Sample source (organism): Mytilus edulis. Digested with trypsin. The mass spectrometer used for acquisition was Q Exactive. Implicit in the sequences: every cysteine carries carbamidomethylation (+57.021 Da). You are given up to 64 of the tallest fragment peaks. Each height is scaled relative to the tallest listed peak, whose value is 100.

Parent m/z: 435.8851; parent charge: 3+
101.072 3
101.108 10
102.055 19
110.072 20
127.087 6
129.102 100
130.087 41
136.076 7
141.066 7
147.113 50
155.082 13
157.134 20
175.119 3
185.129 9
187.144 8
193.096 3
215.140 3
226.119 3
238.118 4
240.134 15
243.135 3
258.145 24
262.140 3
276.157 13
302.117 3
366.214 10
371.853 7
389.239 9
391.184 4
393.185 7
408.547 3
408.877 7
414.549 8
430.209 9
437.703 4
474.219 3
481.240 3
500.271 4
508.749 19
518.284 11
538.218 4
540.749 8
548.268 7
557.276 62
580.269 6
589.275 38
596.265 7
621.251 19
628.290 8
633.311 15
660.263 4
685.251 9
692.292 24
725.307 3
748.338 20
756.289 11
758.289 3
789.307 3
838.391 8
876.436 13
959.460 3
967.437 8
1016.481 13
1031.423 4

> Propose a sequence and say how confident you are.
KPGM(+15.99)KDDELEK (secure)

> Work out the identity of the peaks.
101.108 a1; 102.055 imm E; 129.102 y1-H2O; 130.087 y1-NH3; 147.113 y1; 258.145 y2-H2O; 276.157 y2; 302.117 internal PGM(+15.99); 366.214 b4-CH4SO; 389.239 y3; 393.185 y10^3+; 414.549 precursor-CH4SO^3+; 430.209 b4; 500.271 y4-H2O; 508.749 y9-CH4SO^2+; 518.284 y4; 540.749 y9^2+; 557.276 y10-CH4SO^2+; 580.269 b10^2+; 589.275 y10^2+; 633.311 y5; 660.263 internal PGM(+15.99)KDD; 748.338 y6; 876.436 y7